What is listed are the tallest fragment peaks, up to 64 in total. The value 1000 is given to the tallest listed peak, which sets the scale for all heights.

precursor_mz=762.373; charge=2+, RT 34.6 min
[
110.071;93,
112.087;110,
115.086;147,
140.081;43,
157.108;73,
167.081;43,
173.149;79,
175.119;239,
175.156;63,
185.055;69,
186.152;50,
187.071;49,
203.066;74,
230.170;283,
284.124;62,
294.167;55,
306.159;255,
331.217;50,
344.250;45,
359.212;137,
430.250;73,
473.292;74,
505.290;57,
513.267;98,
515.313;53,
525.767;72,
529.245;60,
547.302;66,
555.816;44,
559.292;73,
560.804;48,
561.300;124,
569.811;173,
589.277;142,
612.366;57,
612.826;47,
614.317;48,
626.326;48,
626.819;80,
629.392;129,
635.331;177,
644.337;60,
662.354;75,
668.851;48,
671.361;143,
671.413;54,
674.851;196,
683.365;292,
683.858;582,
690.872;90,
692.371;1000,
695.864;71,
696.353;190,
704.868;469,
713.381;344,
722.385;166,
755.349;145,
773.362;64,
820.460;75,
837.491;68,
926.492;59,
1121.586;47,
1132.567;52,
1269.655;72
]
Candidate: [TMT6plex]-ERRPS[Phospho]PGEMR [99%]
Formula: C56[13C]4H104N20[15N]O21PS; Intensity explained: 25%; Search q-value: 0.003
Identified fragments:
112.087,R-NH3 immonium
157.108,y1-H2O
175.119,y1
230.170,whole tag
306.159,y2
331.217,a1
359.212,b1
515.313,b2
560.804,b8-H3PO4^2
589.277,y5
626.326,b9-H3PO4^2
671.413,b3
713.381,parent-H3PO4^2
755.349,y7-H3PO4
837.491,b5-H3PO4

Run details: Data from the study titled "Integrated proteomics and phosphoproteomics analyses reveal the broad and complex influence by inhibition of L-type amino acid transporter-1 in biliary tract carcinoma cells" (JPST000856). This one is from Homo sapiens. Recorded for this sample: strain: KKU-055; material: biliary tract cancer cells; extract: IMAC phosphopeptide enrichment. The sample was digested using trypsin. Spectra from Q Exactive.